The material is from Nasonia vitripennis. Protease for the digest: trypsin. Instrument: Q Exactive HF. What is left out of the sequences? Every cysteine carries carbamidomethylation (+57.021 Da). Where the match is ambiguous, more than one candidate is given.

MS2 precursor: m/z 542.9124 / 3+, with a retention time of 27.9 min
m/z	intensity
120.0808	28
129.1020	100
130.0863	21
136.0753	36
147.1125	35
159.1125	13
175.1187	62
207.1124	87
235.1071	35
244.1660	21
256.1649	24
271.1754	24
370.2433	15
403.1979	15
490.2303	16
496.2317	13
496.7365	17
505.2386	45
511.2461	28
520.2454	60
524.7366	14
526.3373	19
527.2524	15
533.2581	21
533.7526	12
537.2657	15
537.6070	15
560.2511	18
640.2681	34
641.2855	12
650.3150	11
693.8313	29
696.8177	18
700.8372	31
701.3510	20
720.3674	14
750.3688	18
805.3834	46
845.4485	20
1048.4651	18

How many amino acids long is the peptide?
Residues: 15.

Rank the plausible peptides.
{"SFICAGGEPGKDTCK": "confident"}

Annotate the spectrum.
120.08 -> immonium F; 129.10 -> y1-H2O; 130.09 -> y1-NH3; 147.11 -> y1; 207.11 -> a2; 235.11 -> b2; 403.20 -> y7 2+; 496.23 -> y9 2+; 524.74 -> y10 2+; 560.25 -> y11 2+; 640.27 -> y12 2+; 696.82 -> y13 2+; 805.38 -> y7; 1048.47 -> y10

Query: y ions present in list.
y1, y7, y9, y10, y11, y12 and y13.

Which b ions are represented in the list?
b2.

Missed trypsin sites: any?
Yes: after K11 (1 in all).